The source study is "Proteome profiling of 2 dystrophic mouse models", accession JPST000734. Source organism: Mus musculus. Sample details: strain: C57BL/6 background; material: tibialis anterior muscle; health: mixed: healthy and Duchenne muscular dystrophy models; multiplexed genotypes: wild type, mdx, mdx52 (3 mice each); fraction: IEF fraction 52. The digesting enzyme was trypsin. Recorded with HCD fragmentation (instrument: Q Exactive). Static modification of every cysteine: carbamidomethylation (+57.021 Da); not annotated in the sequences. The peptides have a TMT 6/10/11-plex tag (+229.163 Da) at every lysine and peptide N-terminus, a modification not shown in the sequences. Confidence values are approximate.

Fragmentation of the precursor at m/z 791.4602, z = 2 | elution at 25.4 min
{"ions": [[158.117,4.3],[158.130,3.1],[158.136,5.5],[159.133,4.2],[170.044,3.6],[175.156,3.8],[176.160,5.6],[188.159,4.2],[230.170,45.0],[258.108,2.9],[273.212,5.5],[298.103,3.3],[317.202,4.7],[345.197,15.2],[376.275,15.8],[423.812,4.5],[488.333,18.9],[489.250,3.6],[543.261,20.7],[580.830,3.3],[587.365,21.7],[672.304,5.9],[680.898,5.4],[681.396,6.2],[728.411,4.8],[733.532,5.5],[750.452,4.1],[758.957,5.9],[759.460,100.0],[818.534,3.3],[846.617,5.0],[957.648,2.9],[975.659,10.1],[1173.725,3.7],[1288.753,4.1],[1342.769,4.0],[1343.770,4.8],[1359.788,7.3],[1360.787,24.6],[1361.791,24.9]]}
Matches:
- DM(+15.99)DELKK - confident
Formula: C60[13C]12H123N12[15N]3O21S | Calculated mass: 1580.9052 Da | Matched intensity: 59% | Cleavages seen: 5 of 6 | Protein match: Sodium/potassium-transporting ATPase subunit alpha-1 (Atp1a1, Q8VDN2) | Residues: 31-37 | Organism: Mus musculus | Observed mass: 1580.906 Da | Order not fixed by the main ion series: M2-D3
Identified fragments: cleaved tag (230.170) | a1 (317.202) | b1 (345.197) | y1 (376.275) | y4^2+ (488.333) | b3-CH4SO (543.261) | b4-CH4SO (672.304) | y2 (733.532) | parent-CH4SO^2+ (759.460) | y3 (846.617) | y4-H2O (957.648) | y4 (975.659) | y6-CH4SO (1173.725)